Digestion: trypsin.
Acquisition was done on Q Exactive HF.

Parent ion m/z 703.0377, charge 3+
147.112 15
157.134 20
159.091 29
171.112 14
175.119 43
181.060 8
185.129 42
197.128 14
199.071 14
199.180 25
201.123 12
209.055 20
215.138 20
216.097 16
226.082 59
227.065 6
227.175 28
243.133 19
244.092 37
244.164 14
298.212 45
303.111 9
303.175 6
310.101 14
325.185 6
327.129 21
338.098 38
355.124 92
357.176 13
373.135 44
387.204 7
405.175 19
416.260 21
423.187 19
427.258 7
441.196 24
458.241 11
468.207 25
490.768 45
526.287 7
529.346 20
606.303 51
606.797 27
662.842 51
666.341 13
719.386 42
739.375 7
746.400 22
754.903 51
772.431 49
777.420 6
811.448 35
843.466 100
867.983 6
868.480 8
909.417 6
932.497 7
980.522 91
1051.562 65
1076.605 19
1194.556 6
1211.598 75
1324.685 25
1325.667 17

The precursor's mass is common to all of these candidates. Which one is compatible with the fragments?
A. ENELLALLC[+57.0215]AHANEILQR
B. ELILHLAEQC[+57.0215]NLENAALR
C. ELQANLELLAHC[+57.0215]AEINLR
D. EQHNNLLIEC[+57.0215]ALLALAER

The peptide is ENELLALLC[+57.0215]AHANEILQR (A). Count of matched b and y ions: 21 for A, 2 for B, 2 for C and 1 for D.

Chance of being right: 0.99
Assignments: 157.134: int(LA-28), 175.119: y1, 185.129: int(LA), 199.180: int(LL-28), 215.138: int(EL-28), 216.097: a2, 226.082: b2-18, 227.065: b2-17, 227.175: int(LL), 243.133: int(EL), 244.092: b2, 298.212: int(LLA), 303.175: y2, 355.124: b3-18, 357.176: int(NEL), 373.135: b3, 387.204: int(LLC[+57.0215]), 416.260: y3, 427.258: int(ELLA), 458.241: int(ALLC[+57.0215]), 468.207: b4-18, 490.768: y8^2, 526.287: y9^2, 529.346: y4, 606.303: y10^2, 662.842: y11^2, 719.386: y12^2, 746.400: y13-17^2, 754.903: y13^2, 772.431: y6, 811.448: y14^2, 843.466: y7, 867.983: y15^2, 868.480: y15^2 iso1, 932.497: y16^2, 980.522: y8, 1051.562: y9, 1194.556: y10-17, 1211.598: y10, 1324.685: y11